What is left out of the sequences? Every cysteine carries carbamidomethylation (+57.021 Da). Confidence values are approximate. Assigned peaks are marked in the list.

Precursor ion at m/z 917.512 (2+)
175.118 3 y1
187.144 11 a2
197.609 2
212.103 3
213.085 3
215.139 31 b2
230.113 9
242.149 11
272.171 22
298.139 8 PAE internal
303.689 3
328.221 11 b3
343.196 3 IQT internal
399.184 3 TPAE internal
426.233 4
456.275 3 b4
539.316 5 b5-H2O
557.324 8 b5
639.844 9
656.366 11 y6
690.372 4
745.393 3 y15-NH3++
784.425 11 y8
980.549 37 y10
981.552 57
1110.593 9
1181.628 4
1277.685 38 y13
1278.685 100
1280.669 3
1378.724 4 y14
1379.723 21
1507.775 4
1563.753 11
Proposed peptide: TLIQTPAEPVGAPEALAR
Confidence in the match: high, 90%
Molecular formula: C81H136N22O26
Calculated mass: 1832.9996 Da
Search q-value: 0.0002
Protein match: Uncharacterized protein (RAM_21060, A0A9R0NXZ0)
Protein's organism: Amycolatopsis mediterranei
Measured neutral mass: 1833.009 Da
Order not fixed by the main ion series: T1-L2, P6-E8, P9-V10, G11-A12, P13-A17

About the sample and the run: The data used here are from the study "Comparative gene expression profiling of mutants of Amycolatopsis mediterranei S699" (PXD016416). Derived from Amycolatopsis mediterranei S699. The sample: material: cells. Protein cleavage by trypsin. Instrument = Q Exactive.